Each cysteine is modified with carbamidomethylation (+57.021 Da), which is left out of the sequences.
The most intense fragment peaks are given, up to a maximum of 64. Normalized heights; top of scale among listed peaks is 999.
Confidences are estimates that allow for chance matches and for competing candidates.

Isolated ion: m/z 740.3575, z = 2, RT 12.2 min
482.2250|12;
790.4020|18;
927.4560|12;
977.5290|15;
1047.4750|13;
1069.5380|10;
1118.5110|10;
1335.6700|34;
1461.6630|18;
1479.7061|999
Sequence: [-17.0265]-QALDAAHSQAAASQK, 90%
Formula: C61H98N20O23 | Monoisotopic mass: 1478.7114 Da | Precursor error: -7.4 ppm | Backbone bonds with an ion: 6 of 14 | Taxon: Periconia digitata | Order not fixed by the main ion series: Q1-D4, S8-A11, S13-K15
Ion assignments:
ion	m/z
b5	482.2250
y8	790.4020
y9	927.4560
b11	1047.4750
y11	1069.5380
b12	1118.5110
parent	1479.7061

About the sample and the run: The sample was prepared from Periconia digitata. Protein cleavage by trypsin. The peptides were measured on timsTOF Pro.